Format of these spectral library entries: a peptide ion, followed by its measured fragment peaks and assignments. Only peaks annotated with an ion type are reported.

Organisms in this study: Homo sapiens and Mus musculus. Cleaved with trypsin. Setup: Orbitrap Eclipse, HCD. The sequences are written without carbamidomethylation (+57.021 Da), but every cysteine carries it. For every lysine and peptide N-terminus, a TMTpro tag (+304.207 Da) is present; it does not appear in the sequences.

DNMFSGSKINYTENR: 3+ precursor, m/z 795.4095
m/z:120.081, relInt:52, ion:imm. F
m/z:136.076, relInt:25, ion:imm. Y
m/z:158.092, relInt:14, ion:y1-NH3
m/z:175.119, relInt:65, ion:y1
m/z:272.135, relInt:26, ion:y2-NH3
m/z:289.162, relInt:68, ion:y2
m/z:305.214, relInt:100, ion:intact tag
m/z:420.242, relInt:50, ion:b1
m/z:519.252, relInt:17, ion:y4
m/z:534.284, relInt:45, ion:b2
m/z:637.331, relInt:24, ion:a3
m/z:665.325, relInt:50, ion:b3
m/z:682.316, relInt:27, ion:y5
m/z:738.395, relInt:19, ion:b8(2+)
m/z:779.331, relInt:28, ion:y6-NH3
m/z:812.393, relInt:26, ion:b4
m/z:909.443, relInt:26, ion:y7
m/z:1485.796, relInt:27, ion:y10
m/z:1572.828, relInt:28, ion:y11
Posterior probability: 99%

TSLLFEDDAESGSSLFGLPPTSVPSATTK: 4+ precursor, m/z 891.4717
m/z:120.081, relInt:41, ion:imm. F
m/z:157.097, relInt:6, ion:int. PS-CO
m/z:167.081, relInt:8, ion:int. PS-H2O
m/z:171.113, relInt:5, ion:int. GL
m/z:181.097, relInt:5, ion:int. PT-H2O
m/z:185.092, relInt:8, ion:int. PS
m/z:195.113, relInt:7, ion:int. PP
m/z:199.108, relInt:7, ion:int. PT
m/z:201.087, relInt:7, ion:int. AE
m/z:201.123, relInt:5, ion:int. SL
m/z:277.118, relInt:12, ion:int. FE
m/z:296.161, relInt:15, ion:int. PPT
m/z:305.215, relInt:12, ion:intact tag
m/z:342.093, relInt:7, ion:int. EDD-H2O
m/z:355.198, relInt:6, ion:int. VPSA
m/z:360.104, relInt:7, ion:int. EDD
m/z:383.193, relInt:20, ion:int. PPTS
m/z:392.146, relInt:9, ion:int. FED
m/z:406.262, relInt:13, ion:b1
m/z:451.320, relInt:37, ion:y1
m/z:482.261, relInt:15, ion:int. PPTSV
m/z:493.294, relInt:18, ion:b2
m/z:507.172, relInt:12, ion:int. FEDD
m/z:552.368, relInt:24, ion:y2
m/z:578.384, relInt:11, ion:a3
m/z:588.367, relInt:6, ion:b3-H2O
m/z:606.379, relInt:54, ion:b3
m/z:653.416, relInt:21, ion:y3
m/z:695.400, relInt:14, ion:y11(2+)
m/z:719.463, relInt:100, ion:b4
m/z:724.453, relInt:10, ion:y4
m/z:811.486, relInt:10, ion:y5
m/z:866.530, relInt:33, ion:b5
m/z:908.537, relInt:59, ion:y6
m/z:995.573, relInt:17, ion:b6
m/z:1110.600, relInt:10, ion:b7
m/z:1225.627, relInt:19, ion:b8
m/z:1296.663, relInt:9, ion:b9
m/z:1297.667, relInt:11, ion:b9 13C
m/z:1425.707, relInt:5, ion:b10
m/z:1426.709, relInt:8, ion:b10 13C
Posterior probability: 99%